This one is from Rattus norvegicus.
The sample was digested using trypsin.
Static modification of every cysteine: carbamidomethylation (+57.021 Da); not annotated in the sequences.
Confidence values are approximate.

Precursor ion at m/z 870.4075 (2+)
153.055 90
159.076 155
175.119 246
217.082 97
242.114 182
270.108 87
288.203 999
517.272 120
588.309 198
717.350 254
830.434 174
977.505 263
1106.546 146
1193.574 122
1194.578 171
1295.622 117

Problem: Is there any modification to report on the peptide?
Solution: Negative.

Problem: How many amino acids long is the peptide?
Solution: Residue count: 17.

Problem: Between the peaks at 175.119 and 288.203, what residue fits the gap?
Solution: Observed difference: 113.084. Matching residue: leucine or isoleucine (L/I). Residue mass: 113.084.

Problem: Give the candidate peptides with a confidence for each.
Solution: ADTGTTSEFIEAGGDIR
Assignment confidence: secure, 99%

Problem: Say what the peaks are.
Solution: 159.076 (a2), 175.119 (y1), 217.082 (internal-DT), 270.108 (b3-H2O), 288.203 (y2), 517.272 (y5), 588.309 (y6), 717.350 (y7), 830.434 (y8), 977.505 (y9), 1106.546 (y10), 1193.574 (y11), 1194.578 (y11 iso1)

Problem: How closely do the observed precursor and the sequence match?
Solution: A theoretical m/z of 870.4078 puts the error at -0.3 ppm.